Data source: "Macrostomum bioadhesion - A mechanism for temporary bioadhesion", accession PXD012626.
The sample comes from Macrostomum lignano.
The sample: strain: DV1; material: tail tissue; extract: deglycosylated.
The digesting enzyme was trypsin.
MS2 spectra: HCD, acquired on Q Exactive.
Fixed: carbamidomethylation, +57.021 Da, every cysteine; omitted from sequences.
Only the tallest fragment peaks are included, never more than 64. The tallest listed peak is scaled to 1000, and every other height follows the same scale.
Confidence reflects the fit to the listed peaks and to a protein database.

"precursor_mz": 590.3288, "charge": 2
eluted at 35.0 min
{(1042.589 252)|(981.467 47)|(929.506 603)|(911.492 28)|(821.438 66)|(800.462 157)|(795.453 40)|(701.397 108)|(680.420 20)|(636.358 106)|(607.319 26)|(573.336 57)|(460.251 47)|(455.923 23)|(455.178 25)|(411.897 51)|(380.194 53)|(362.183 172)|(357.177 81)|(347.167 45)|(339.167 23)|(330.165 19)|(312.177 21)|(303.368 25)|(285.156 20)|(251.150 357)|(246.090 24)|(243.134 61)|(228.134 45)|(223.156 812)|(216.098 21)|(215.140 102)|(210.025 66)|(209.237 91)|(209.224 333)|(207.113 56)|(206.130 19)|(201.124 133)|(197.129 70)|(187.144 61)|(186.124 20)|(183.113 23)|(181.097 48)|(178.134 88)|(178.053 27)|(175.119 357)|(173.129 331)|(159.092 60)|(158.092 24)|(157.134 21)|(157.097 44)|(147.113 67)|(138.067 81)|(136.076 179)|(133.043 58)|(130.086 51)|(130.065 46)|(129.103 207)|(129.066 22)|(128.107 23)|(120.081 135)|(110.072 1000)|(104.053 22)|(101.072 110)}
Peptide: HIEVQILGDR [99%]
Formula: C51H86N16O16; Calculated mass: 1178.6408 Da; Precursor error: +1.9 ppm; Bonds covered: 8 of 9
Annotated peaks: y1 = 175.119 | y3 = 347.167 | y4 = 460.251 | y5 = 573.336 | y6 = 701.397 | y7 = 800.462 | y8 = 929.506 | y9 = 1042.589 | b2 = 251.150 | b3 = 380.194 | b5 = 607.319 | y1-NH3 = 158.092 | y8-H2O = 911.492 | b3-H2O = 362.183 | a2 = 223.156 | int IE-CO = 215.140 | int VQ = 228.134 | int IE = 243.134 | int EVQ-H2O = 339.167 | int EVQ = 357.177 | immonium Q = 101.072 | immonium H = 110.072